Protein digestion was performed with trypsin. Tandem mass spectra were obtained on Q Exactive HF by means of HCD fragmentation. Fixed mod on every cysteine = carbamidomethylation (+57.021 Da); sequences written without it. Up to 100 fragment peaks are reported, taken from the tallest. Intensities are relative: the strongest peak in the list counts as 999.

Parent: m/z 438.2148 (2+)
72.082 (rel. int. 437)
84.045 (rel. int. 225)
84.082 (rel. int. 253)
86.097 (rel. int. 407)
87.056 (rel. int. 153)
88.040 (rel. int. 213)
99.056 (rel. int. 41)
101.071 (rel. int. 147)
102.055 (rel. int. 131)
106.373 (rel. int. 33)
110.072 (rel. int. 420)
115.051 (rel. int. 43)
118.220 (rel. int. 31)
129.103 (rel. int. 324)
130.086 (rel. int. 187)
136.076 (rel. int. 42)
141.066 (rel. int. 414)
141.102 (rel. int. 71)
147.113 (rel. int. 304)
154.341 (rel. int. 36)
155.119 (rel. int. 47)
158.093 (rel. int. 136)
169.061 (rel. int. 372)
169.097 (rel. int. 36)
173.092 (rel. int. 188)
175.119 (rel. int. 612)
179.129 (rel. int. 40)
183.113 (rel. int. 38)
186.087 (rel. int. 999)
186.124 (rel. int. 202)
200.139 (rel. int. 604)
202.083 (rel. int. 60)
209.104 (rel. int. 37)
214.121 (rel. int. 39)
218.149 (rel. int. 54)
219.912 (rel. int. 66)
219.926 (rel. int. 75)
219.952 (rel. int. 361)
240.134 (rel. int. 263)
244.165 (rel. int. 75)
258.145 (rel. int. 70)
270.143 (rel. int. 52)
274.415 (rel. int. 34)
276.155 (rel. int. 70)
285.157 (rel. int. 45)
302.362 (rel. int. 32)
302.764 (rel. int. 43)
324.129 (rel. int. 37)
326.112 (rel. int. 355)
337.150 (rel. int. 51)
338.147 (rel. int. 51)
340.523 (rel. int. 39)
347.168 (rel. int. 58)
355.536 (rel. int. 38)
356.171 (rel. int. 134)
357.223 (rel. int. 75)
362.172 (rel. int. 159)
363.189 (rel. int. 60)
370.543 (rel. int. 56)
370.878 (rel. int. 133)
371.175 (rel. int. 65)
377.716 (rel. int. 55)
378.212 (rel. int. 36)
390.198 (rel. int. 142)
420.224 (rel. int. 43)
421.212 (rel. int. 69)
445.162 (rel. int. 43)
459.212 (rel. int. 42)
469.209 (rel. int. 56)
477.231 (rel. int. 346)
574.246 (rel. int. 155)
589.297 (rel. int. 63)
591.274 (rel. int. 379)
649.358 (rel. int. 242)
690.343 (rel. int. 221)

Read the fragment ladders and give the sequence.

Precursor (2+) at m/z 438.2148: neutral mass 874.415 Da.

We read the y series from the C-terminus, starting from water plus a proton (19.018):
y1 147.113: +128.095 = K
y2 276.155: +129.042 = E
y3 390.198: +114.043 = N
y4 477.231: +87.033 = S
y5 591.274: +114.043 = N
y6 690.343: +99.069 = V
Last y ion to MH+: 185.08 = maybe A + N, or G + Q; order not shown

Here is the b series, read from the N-terminus and starting from a proton (1.007):
b2 186.087: +185.080 = maybe A + N, or G + Q; order not shown
b3 285.157: +99.070 = V

The steps fix [185.080]VNSNEK, where a mass stands for residues that they leave open.

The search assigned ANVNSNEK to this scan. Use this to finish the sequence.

185.080 = AN (calculated 185.080)
Calculated mass 874.414 Da; observed 874.415 Da.

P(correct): 99%
Explained peaks:
72.082,V immonium
84.045,E-H2O immonium
84.082,K-NH3 immonium
87.056,N immonium
102.055,E immonium
129.103,y1-H2O
130.086,y1-NH3
147.113,y1
158.093,a2
169.061,b2-NH3
186.087,b2
258.145,y2-H2O
276.155,y2
285.157,b3
390.198,y3
469.209,b5-NH3
477.231,y4
574.246,y5-NH3
591.274,y5
690.343,y6